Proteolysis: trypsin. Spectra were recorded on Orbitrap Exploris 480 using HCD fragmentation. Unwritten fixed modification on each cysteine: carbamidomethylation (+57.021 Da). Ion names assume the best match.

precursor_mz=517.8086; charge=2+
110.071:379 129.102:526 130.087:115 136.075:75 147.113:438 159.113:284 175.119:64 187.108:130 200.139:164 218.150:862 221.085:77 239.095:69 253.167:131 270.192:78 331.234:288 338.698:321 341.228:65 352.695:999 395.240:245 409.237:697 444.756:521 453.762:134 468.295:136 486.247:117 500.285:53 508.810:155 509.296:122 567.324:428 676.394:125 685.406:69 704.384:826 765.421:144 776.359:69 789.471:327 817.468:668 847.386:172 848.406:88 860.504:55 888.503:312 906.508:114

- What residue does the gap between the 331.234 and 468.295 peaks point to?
  The observed gap, 137.061, agrees with the residue mass of histidine (H), 137.059.

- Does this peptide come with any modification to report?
  No.

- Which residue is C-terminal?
  K (lysine).

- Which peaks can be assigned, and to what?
  147.113 [y1]; 218.150 [y2]; 331.234 [y3]; 468.295 [y4]; 765.421 [y7]; 270.192 [b2]; 341.228 [b3]; 567.324 [b5]; 704.384 [b6]; 352.695 [b6^2]; 817.468 [b7]; 409.237 [b7^2]; 888.503 [b8]; 444.756 [b8^2]; 129.102 [y1-H2O]; 130.087 [y1-NH3]; 200.139 [y2-H2O]; 253.167 [b2-NH3]; 789.471 [a7]; 860.504 [a8]; 509.296 [parent-NH3^2]; 110.071 [Imm-H]

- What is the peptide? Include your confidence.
  LRAPEHLAK
Chance of being right: 99%

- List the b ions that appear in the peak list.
  b2, b3, b5, b6, b7 and b8.

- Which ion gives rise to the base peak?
  The signal at m/z 352.695 is annotated b6^2: the first 6 residues (LRAPEH), charge 2+.

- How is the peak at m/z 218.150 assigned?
  The peak at m/z 218.150 is the ion y2, which here means the last 2 residues (AK), charge 1+.